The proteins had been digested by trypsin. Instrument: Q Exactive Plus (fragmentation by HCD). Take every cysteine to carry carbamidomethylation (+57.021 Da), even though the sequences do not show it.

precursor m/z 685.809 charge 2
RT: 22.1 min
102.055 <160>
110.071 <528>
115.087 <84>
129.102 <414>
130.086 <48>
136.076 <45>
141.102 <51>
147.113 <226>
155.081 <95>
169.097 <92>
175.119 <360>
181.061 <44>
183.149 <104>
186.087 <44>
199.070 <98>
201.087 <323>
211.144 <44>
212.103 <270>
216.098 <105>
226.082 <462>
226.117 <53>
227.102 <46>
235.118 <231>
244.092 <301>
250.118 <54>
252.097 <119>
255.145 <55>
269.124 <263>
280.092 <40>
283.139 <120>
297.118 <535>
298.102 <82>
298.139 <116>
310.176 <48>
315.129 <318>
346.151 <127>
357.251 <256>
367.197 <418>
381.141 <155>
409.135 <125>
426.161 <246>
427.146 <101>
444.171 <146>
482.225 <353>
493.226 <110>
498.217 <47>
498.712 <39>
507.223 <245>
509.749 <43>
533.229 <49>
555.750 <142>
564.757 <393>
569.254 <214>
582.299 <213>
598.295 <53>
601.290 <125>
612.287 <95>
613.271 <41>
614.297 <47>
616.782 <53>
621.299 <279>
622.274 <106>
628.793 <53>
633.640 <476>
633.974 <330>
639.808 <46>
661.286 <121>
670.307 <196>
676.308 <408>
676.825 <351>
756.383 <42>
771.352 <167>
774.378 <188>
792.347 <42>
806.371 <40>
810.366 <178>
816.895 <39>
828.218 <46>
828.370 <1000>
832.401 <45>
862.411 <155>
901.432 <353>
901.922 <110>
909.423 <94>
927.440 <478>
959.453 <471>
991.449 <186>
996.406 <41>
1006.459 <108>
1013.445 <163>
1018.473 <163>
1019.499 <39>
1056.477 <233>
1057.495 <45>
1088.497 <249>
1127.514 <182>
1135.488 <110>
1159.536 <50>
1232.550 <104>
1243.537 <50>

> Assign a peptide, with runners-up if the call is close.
{"ENAEVGTTSN(deam)GYK": "99%"}

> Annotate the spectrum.
102.055 [a1] | 129.102 [y1-H2O] | 130.086 [y1-NH3] | 136.076 [imm(Y)] | 147.113 [y1] | 216.098 [a2] | 226.082 [b2-H2O] | 244.092 [b2] | 297.118 [b3-H2O] | 298.102 [b3-NH3] | 310.176 [y2] | 315.129 [b3] | 367.197 [y3] | 426.161 [b4-H2O] | 427.146 [b4-NH3] | 444.171 [b4] | 482.225 [y4] | 555.750 [y11-NH3^2] | 569.254 [y5] | 670.307 [y6] | 771.352 [y7] | 810.366 [y8-H2O] | 828.370 [y8] | 909.423 [y9-H2O] | 927.440 [y9] | 1056.477 [y10] | 1127.514 [y11]